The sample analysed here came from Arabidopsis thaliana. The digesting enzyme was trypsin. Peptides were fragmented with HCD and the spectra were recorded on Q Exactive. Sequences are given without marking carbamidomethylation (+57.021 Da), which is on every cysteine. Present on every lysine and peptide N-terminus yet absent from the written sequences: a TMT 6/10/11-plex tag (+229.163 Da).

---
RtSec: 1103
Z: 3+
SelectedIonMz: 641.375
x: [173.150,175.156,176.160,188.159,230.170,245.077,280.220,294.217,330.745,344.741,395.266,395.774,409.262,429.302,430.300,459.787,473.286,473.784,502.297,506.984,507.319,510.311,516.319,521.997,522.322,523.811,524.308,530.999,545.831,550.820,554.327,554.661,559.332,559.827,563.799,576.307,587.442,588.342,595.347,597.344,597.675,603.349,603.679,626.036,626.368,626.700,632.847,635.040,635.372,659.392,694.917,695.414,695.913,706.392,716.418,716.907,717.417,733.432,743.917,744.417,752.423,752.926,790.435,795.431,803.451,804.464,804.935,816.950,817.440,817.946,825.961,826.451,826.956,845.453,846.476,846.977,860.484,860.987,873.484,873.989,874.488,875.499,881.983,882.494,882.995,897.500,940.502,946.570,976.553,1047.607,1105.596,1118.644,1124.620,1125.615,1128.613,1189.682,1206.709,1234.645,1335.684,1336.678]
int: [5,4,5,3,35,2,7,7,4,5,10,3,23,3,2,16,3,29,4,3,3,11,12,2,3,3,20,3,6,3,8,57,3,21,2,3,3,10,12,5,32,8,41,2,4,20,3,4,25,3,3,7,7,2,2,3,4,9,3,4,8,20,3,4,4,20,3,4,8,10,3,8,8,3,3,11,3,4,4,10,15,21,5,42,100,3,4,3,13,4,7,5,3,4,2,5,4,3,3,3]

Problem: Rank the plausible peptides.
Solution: KTEETAAKDEL 99%

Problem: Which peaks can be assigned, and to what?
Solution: 230.170: intact tag; 294.217: b1 2+; 344.741: b2 2+; 409.262: b3 2+; 473.784: b4 2+; 524.308: b5 2+; 550.820: b6-H2O 2+; 559.827: b6 2+; 595.347: b7 2+; 635.372: precursor-H2O 3+; 733.432: y4; 804.464: y5; 875.499: y6; 946.570: b4; 976.553: y7; 1047.607: b5; 1105.596: y8; 1118.644: b6; 1189.682: b7; 1234.645: y9; 1335.684: y10; 1336.678: y10 isotope